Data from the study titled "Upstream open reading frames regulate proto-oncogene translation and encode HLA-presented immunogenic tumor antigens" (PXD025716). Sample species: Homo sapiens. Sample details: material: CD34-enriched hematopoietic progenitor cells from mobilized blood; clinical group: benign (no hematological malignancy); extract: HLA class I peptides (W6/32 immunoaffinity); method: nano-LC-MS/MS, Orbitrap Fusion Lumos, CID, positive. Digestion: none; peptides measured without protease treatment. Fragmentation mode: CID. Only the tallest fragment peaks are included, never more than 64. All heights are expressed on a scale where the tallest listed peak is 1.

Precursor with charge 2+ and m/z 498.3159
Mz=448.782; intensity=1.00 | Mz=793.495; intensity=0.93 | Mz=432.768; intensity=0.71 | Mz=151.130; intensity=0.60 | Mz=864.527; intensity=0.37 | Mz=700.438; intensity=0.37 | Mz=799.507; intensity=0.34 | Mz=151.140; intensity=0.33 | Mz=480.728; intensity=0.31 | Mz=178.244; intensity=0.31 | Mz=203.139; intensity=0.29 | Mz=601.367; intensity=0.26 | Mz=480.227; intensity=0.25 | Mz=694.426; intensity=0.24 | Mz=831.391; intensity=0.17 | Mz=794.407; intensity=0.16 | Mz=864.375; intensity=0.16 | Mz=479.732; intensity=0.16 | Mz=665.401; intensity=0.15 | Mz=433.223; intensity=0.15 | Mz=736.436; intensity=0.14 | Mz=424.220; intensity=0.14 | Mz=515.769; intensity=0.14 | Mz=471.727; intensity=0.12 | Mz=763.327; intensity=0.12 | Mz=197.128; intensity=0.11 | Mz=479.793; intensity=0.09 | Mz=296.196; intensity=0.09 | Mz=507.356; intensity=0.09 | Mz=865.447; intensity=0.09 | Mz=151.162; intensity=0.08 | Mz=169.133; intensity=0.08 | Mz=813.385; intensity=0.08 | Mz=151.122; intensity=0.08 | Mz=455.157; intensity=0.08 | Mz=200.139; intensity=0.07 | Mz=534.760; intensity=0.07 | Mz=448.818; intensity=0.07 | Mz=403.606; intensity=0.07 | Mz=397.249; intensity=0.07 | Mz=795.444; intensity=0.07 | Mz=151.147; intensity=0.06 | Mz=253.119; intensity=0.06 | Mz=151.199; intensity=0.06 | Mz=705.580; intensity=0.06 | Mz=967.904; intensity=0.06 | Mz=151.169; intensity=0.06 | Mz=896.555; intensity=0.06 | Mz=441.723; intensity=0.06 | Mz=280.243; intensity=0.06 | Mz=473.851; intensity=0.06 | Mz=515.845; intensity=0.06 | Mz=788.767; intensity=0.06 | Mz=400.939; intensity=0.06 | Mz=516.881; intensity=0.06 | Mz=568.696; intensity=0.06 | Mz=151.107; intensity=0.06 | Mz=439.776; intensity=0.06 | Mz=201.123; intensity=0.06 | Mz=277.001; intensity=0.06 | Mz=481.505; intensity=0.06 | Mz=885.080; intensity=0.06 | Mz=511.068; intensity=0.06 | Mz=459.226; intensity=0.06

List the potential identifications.
VPVVIRAEL
Match probability: 0.95

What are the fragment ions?
y5 = 601.367; y6 = 700.438; y7 = 799.507; y8 = 896.555; y8++ = 448.782; b2 = 197.128; b3 = 296.196; b8 = 864.527; b8++ = 432.768; y8-H2O++ = 439.776; a2 = 169.133

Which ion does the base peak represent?
That's y8++ at m/z 448.782, in other words the last 8 residues (PVVIRAEL), charge 2+.

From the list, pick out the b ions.
b2, b3 and b8.

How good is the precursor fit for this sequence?
The deviation from the calculated m/z of 498.3160 is -0.3 ppm.

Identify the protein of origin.
Centrosomal protein of 152 kDa (CEP152, O94986), residues 945 to 953.